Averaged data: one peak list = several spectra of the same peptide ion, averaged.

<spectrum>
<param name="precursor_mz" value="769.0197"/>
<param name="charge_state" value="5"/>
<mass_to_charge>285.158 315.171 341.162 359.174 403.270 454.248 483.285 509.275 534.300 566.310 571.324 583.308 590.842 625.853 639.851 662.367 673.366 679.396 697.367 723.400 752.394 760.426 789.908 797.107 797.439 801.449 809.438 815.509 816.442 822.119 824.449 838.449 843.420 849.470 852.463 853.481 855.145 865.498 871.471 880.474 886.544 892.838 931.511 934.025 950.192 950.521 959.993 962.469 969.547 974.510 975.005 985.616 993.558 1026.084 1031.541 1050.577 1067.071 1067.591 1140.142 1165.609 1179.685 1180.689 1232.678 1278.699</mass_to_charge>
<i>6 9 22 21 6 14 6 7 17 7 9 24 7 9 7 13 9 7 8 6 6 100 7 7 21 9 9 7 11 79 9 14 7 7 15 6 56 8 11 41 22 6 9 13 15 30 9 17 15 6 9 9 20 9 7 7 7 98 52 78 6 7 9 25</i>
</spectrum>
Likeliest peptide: TNVPHIFAIGDIVGQPMLAHKGVHEGHVAAEVIAGKK
Conf.: 99%
Modifications: none
Bonds covered: 21 of 36
Source protein: Dihydrolipoyl dehydrogenase (lpdA, P0A9P0)
Protein positions: 303-339
Organism: Escherichia coli
Order not fixed by the main ion series: T1-V3, P4-I6, G14-Q15, P16-M17, G22-V23, H24-E25, G26-H27, A30-I33, A34-K37
Explained peaks:
| m/z | ion |
|---|---|
| 285.158 | internal VGQ |
| 315.171 | b3 |
| 403.270 | y4 |
| 566.310 | internal PHIFA |
| 583.308 | b11++ |
| 639.851 | b12++ |
| 662.367 | b6 |
| 679.396 | internal PHIFAI |
| 723.400 | y14++ |
| 760.426 | y22+++ |
| 801.449 | y16++ |
| 809.438 | b7 |
| 815.509 | y8 |
| 822.119 | y24+++ |
| 855.145 | y25+++ |
| 865.498 | y17++ |
| 880.474 | b8 |
| 886.544 | y9 |
| 892.838 | y26+++ |
| 934.025 | y18++ |
| 950.192 | y28+++ |
| 950.521 | y28+++ isotope |
| 969.547 | y19++ |
| 985.616 | y10 |
| 993.558 | b9 |
| 1026.084 | y20++ |
| 1050.577 | b10 |
| 1140.142 | y22++ |
| 1165.609 | b11 |
| 1179.685 | y12 |
| 1180.689 | y12 isotope |
| 1232.678 | y24++ |
| 1278.699 | b12 |

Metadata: In terms of species, the sample is from Escherichia coli. Spectra were acquired by HCD fragmentation.